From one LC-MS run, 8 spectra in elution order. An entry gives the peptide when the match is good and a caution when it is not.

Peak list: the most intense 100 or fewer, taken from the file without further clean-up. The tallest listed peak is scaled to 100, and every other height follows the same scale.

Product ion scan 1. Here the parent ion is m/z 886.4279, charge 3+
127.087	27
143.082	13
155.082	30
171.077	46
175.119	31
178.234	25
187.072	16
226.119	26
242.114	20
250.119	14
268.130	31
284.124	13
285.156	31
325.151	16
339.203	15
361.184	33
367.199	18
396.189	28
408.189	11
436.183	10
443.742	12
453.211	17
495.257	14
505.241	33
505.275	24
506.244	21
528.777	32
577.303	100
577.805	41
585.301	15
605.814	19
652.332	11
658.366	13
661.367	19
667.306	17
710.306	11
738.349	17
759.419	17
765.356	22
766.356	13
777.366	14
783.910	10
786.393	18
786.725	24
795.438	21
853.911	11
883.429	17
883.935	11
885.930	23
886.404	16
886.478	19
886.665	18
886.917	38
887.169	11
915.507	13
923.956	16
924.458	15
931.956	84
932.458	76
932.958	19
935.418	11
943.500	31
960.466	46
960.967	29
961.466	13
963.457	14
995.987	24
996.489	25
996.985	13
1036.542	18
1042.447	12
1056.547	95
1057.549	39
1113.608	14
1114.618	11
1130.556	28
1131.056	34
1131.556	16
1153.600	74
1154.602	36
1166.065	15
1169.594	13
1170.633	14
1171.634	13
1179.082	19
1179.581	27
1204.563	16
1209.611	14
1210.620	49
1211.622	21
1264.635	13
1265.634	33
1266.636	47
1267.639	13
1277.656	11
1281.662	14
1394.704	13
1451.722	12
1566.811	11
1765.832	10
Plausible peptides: unknown

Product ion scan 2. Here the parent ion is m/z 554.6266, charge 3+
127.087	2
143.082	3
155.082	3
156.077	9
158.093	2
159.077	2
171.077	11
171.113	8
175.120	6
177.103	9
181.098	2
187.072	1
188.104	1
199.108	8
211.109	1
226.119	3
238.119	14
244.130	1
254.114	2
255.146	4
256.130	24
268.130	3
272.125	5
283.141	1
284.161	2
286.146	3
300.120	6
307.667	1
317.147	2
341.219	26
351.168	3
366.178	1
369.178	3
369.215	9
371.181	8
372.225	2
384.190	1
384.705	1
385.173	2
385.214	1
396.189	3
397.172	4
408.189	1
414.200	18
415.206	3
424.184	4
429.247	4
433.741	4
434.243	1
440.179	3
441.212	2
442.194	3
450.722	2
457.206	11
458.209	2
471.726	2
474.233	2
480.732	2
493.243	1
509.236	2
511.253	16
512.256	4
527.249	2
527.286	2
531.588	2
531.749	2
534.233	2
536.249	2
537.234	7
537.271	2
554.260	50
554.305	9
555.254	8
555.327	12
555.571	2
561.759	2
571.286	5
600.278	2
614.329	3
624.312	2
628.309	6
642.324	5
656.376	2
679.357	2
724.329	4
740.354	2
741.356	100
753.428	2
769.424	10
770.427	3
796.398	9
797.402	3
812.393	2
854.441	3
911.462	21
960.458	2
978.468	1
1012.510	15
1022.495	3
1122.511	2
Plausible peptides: no peptide assigned

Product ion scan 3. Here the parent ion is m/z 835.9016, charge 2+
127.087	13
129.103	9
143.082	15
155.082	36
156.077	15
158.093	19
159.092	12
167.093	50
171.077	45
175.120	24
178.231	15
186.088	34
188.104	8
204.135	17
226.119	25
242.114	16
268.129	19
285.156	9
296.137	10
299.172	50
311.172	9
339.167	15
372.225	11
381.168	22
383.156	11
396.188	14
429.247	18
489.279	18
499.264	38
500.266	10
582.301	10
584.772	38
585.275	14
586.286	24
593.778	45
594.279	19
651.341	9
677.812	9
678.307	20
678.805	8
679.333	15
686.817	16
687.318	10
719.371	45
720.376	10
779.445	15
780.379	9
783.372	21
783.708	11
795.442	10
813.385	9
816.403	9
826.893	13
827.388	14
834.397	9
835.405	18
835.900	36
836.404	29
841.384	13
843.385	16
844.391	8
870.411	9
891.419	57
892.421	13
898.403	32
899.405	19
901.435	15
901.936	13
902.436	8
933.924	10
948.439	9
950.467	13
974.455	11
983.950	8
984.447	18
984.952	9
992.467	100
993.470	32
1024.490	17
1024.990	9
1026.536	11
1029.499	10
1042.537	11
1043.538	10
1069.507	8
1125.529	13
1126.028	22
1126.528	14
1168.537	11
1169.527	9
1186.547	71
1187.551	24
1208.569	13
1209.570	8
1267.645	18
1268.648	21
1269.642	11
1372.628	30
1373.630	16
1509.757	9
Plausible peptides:
1. NALWH[Carbamidomethyl]TGDTESQVR - 75%
Peak assignments: 158.093 (a2); 159.092 (Imm-W); 175.120 (y1); 186.088 (b2); 299.172 (b3); 489.279 (y4); 584.772 (y10-18^2); 585.275 (y10-18^2 iso1); 593.778 (y10^2); 594.279 (y10^2 iso1); 651.341 (a5); 677.812 (y11-18^2); 678.307 (y11-17^2); 678.805 (y11-17^2 iso1); 679.333 (b5); 686.817 (y11^2); 687.318 (y11^2 iso1); 719.371 (y6); 720.376 (y6 iso1); 780.379 (b6); 826.893 (precursor-18^2); 827.388 (precursor-18^2 iso1); 835.900 (precursor^2); 836.404 (precursor^2 iso1); 891.419 (y8); 892.421 (y8 iso1); 974.455 (y9-18); 992.467 (y9); 993.470 (y9 iso1); 1168.537 (y10-18); 1186.547 (y10); 1187.551 (y10 iso1); 1372.628 (y11); 1373.630 (y11 iso1)

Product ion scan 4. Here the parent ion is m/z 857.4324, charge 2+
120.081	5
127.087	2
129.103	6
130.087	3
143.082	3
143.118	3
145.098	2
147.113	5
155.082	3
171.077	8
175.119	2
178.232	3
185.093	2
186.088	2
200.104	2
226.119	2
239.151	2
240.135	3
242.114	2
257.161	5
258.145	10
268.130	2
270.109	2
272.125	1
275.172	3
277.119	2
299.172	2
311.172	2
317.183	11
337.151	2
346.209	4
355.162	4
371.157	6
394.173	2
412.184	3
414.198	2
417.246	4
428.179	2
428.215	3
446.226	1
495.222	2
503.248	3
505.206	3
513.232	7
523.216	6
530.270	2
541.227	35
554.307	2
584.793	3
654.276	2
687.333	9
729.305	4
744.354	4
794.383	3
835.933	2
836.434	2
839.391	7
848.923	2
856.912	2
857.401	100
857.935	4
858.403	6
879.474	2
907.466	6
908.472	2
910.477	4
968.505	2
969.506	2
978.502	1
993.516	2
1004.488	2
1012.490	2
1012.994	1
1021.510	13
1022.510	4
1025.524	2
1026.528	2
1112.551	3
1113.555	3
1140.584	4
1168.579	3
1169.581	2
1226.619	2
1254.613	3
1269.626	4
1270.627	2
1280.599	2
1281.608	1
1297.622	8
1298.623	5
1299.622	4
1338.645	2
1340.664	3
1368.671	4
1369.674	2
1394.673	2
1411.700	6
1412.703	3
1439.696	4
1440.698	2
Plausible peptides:
1. [Carbamyl]-AATSRYTLNFEAAQK - 65%
Peak assignments: 120.081 (Imm-F); 129.103 (y1-18); 130.087 (y1-17); 147.113 (y1); 186.088 (b2); 257.161 (y2-18); 258.145 (y2-17); 272.125 (int. EAA); 275.172 (y2); 346.209 (y3); 417.246 (y4); 530.270 (b5); 584.793 (b10^2); 794.383 (b7); 848.923 (precursor-17^2); 879.474 (a8); 907.466 (b8); 908.472 (b8 iso1); 993.516 (a9); 1004.488 (b9-17); 1021.510 (b9); 1022.510 (b9 iso1); 1140.584 (a10); 1168.579 (b10); 1169.581 (b10 iso1); 1269.626 (a11); 1270.627 (a11 iso1); 1280.599 (b11-17); 1281.608 (b11-17 iso1); 1297.622 (b11); 1298.623 (b11 iso1); 1299.622 (b11 iso2); 1411.700 (a13); 1412.703 (a13 iso1); 1439.696 (b13); 1440.698 (b13 iso1)

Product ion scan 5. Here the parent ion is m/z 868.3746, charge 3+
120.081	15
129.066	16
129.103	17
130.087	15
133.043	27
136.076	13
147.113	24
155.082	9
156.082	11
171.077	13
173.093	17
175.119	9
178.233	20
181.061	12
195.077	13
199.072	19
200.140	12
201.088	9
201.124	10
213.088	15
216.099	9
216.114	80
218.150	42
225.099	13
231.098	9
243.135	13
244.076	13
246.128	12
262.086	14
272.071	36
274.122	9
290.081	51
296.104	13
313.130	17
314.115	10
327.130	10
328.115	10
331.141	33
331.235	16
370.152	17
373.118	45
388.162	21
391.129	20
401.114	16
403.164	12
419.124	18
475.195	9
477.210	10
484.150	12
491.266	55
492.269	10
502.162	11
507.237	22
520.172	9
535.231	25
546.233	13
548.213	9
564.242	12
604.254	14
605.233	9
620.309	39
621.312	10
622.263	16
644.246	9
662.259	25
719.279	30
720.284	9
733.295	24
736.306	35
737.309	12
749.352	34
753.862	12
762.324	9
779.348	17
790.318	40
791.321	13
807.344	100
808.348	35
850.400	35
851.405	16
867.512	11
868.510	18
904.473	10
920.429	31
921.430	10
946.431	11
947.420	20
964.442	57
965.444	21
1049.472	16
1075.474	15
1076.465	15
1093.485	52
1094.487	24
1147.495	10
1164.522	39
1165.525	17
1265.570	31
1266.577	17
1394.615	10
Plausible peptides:
1. [Carbamidomethyl]-WSGFSGGAIEC[Carbamidomethyl]ETAENTEEC[Carbamidomethyl]IAK - 70%
Peak assignments: 120.081 (Imm-F); 129.066 (int. GA); 129.103 (y1-18); 130.087 (y1-17); 133.043 (Imm-C(cam)); 147.113 (y1); 155.082 (int. TA-18); 173.093 (int. TA); 200.140 (y2-18); 201.088 (int. AE); 201.124 (y2-17); 213.088 (int. ET-18); 216.099 (int. NT); 216.114 (a1); 218.150 (y2); 231.098 (int. ET); 243.135 (int. IE); 246.128 (int. C[Carbamidomethyl]I-28); 262.086 (int. EC[Carbamidomethyl]-28); 272.071 (int. EC[Carbamidomethyl]-18); 274.122 (int. C[Carbamidomethyl]I); 290.081 (int. EC[Carbamidomethyl]); 313.130 (b2-18); 331.141 (b2); 331.235 (y3); 370.152 (b3-18); 373.118 (int. C[Carbamidomethyl]ET-18); 388.162 (b3); 391.129 (int. C[Carbamidomethyl]ET); 401.114 (int. EC[Carbamidomethyl]E-18); 403.164 (int. IEC[Carbamidomethyl]); 419.124 (int. EC[Carbamidomethyl]E); 491.266 (y4); 492.269 (y4 iso1); 507.237 (a4); 520.172 (int. EC[Carbamidomethyl]ET); 535.231 (b4); 604.254 (b5-18); 620.309 (y5); 621.312 (y5 iso1); 622.263 (b5); 736.306 (b7); 737.309 (b7 iso1); 749.352 (y6); 779.348 (a8); 807.344 (b8); 808.348 (b8 iso1); 850.400 (y7); 851.405 (y7 iso1); 920.429 (b9); 921.430 (b9 iso1); 946.431 (y8-18); 947.420 (y8-17); 964.442 (y8); 965.444 (y8 iso1); 1049.472 (b10); 1075.474 (y9-18); 1093.485 (y9); 1094.487 (y9 iso1); 1147.495 (y10-17); 1164.522 (y10); 1165.525 (y10 iso1); 1265.570 (y11); 1266.577 (y11 iso1); 1394.615 (y12)

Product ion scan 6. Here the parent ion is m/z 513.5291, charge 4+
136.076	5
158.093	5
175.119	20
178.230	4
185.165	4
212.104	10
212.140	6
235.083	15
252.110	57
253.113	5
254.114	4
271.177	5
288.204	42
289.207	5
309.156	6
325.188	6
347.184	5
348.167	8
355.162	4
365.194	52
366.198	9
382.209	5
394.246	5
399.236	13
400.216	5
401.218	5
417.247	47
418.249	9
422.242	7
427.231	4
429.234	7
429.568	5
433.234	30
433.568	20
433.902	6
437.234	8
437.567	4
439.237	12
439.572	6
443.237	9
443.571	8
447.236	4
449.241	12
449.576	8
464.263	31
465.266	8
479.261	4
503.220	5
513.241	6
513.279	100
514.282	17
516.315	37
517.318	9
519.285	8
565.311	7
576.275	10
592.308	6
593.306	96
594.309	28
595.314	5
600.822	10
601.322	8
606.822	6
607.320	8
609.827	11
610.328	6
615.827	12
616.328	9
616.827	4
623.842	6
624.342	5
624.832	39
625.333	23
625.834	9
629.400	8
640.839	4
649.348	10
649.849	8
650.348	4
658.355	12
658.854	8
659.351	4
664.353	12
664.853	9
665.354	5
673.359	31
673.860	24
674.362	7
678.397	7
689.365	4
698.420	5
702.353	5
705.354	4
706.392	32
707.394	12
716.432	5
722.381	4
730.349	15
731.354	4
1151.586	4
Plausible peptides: unknown

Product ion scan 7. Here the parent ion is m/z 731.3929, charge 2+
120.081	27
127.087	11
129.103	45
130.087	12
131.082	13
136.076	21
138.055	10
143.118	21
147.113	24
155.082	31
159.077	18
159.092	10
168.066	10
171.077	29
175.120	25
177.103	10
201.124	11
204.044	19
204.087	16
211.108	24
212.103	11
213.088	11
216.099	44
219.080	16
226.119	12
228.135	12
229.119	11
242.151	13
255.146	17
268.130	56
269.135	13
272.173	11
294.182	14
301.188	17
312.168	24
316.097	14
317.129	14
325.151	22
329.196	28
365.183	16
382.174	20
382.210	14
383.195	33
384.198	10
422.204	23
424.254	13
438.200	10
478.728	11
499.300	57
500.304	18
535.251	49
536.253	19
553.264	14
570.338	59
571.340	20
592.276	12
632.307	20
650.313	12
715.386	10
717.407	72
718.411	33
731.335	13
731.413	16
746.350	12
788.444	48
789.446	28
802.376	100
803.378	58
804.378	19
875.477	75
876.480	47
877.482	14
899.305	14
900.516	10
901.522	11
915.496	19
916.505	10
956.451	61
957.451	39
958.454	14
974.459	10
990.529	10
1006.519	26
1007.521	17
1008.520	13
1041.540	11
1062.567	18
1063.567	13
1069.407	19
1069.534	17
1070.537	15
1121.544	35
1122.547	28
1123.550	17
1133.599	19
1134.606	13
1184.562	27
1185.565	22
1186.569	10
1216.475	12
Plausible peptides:
1. SAGLAFSLYQAMAK[Label:2H(4)] - 90%
PTMs: a SILAC label on K14 | Share of listed intensity explained: 11% | Protein's organism: Homo sapiens | Residues whose order the peaks leave open: S1-A2, S7-L8, Y9-Q10, A11-K14
Peak assignments: 120.081 (Imm-F); 131.082 (a2); 136.076 (Imm-Y); 159.077 (b2); 216.099 (b3); 382.210 (b5-18); 424.254 (y4); 715.386 (y6); 915.496 (y8); 916.505 (y8 iso1); 1062.567 (y9); 1063.567 (y9 iso1); 1133.599 (y10); 1134.606 (y10 iso1)

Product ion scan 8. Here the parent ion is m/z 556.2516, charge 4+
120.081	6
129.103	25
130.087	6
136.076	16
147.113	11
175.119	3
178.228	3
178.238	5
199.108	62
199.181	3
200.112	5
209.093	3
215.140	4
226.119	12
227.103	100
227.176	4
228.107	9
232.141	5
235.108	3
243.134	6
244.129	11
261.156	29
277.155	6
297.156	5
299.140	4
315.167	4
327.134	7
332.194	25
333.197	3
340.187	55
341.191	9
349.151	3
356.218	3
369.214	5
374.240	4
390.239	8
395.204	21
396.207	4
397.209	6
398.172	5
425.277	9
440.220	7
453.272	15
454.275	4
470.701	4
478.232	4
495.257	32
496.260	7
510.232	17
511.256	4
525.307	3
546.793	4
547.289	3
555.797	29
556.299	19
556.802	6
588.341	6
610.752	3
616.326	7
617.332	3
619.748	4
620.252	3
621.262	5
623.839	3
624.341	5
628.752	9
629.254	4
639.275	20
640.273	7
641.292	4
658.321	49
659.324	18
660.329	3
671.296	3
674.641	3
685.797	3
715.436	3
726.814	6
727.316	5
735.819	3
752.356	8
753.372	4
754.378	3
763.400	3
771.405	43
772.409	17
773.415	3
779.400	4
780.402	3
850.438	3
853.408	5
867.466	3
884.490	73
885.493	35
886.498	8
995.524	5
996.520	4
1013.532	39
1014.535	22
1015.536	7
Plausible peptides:
1. GGSDSDASLVITDLTLEDYGR and a calcium ion in place of two protons (+37.947 Da), position not fixed by the fragments - 40%
Peak assignments: 136.076 (Imm-Y); 175.119 (y1); 232.141 (y2); 395.204 (y3); 396.207 (y3 iso1); 510.232 (y4); 621.262 (y5-18); 639.275 (y5); 640.273 (y5 iso1); 752.356 (y6); 853.408 (y7)

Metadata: In terms of species, the sample is from Homo sapiens. Sample details: material: annulus fibrosus; clinical group: adolescent idiopathic scoliosis (young, non-degenerated); treatment: ex vivo explant culture with heavy arginine and lysine in hypoxia (1% oxygen); time: 7 days; medium: arginine- and lysine-free alpha-MEM with 10% dialysed FBS, Arg6 and Lys4. Proteolysis was carried out with trypsin. Acquisition details: instrument Orbitrap Fusion Lumos, fragmentation HCD.